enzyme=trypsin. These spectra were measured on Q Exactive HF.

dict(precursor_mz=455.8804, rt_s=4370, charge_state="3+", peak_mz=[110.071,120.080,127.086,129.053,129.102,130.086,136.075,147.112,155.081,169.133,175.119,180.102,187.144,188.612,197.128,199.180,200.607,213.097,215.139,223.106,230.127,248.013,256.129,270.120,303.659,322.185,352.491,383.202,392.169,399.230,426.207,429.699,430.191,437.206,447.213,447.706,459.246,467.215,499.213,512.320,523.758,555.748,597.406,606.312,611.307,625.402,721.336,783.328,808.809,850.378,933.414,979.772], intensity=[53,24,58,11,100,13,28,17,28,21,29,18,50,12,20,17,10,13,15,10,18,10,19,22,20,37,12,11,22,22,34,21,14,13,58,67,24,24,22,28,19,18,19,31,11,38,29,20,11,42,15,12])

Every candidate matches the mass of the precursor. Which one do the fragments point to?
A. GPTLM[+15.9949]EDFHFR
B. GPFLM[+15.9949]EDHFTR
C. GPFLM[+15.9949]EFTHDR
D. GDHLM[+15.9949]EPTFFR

Pick A, GPTLM[+15.9949]EDFHFR.

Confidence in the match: very strong
Assignments:
175.119: y1 +R
322.185: y2 +F
459.246: y3 +H
230.127: y3 2+
606.312: y4 +F
303.659: y4 2+
721.336: y5 +D
850.378: y6 +E
499.213: y7 2+ +M[+15.9949]
555.748: y8 2+ +L
155.081: b2 +GP
256.129: b3 +T
933.414: y7-CH4SO
467.215: y7-CH4SO 2+
523.758: y8-CH4SO 2+
127.086: a2
110.071: immonium H
120.080: immonium F
Looks chimeric with: RIELLKEVIGHG, charge 3, m/z 455.27; its peaks: y2 213.097, y3 270.120, y4 383.202, b3 399.230, b4 512.320, b5 625.402